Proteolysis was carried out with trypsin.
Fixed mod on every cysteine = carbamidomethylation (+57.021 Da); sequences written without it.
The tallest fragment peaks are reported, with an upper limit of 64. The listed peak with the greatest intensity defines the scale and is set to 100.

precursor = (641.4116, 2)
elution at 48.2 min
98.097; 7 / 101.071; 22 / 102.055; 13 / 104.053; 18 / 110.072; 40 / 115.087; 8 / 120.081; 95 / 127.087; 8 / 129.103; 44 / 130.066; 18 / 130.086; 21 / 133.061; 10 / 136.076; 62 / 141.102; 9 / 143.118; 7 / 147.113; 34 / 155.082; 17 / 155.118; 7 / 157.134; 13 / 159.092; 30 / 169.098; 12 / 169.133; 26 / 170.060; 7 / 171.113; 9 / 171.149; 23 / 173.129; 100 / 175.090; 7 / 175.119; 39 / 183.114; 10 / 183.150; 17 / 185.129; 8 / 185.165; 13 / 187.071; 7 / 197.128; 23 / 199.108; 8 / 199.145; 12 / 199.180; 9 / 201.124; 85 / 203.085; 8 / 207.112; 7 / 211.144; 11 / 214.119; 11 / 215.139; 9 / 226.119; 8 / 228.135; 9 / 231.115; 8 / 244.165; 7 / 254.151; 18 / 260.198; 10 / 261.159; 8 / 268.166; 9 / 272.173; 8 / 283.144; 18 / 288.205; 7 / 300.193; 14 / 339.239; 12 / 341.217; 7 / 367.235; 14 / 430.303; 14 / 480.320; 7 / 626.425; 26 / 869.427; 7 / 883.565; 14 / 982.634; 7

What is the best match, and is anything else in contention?
1) TVVVSGLPVGLLK (prob. 99%)

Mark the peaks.
147.113 y1 | 260.198 y2 | 430.303 y4 | 626.425 y6 | 883.565 y9 | 982.634 y10 | 201.124 b2 | 300.193 b3 | 129.103 y1-H2O | 130.086 y1-NH3 | 183.114 b2-H2O | 173.129 a2 | 254.151 int. PVG | 268.166 int. GLP | 367.235 int. GLPV | 480.320 int. PVGLL

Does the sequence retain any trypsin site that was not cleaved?
It has none.

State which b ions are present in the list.
b2 and b3.

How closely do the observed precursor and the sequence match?
Error in ppm: +1.5 (calculated m/z 641.4107).